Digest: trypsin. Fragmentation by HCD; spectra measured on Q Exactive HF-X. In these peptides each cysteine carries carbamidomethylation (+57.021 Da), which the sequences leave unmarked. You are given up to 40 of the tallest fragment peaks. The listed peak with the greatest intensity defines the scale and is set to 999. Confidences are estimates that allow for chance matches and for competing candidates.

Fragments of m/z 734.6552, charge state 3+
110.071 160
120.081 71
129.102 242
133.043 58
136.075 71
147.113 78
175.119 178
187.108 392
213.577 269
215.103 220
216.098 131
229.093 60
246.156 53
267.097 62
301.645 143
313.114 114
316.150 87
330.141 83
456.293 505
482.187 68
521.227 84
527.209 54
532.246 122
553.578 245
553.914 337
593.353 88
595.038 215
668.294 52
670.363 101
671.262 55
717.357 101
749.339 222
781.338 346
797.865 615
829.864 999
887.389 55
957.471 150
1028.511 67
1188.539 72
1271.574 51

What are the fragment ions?
110.071 H immonium; 120.081 F immonium; 133.043 C(cam) immonium; 175.119 y1; 187.108 a2; 215.103 b2; 216.098 TN internal; 229.093 NN internal; 246.156 y2; 316.150 b3; 330.141 TNN internal; 456.293 y4; 527.209 b5-NH3; 593.353 y5; 668.294 y11^2+; 749.339 y13-CH4SO^2+; 781.338 y13^2+; 797.865 y14-CH4SO^2+; 829.864 y14^2+; 957.471 y8; 1028.511 y9; 1188.539 y10; 1271.574 y11-CH4SO

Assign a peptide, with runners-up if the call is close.
DVTNNPPEM(+15.99)CAGCFHPLAR
Confidence: confident
Other contenders: none in contention

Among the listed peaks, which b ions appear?
b2 and b3.

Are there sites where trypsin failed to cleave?
No.

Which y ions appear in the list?
y1, y2, y4, y5, y8, y9, y10, y11, y13 and y14.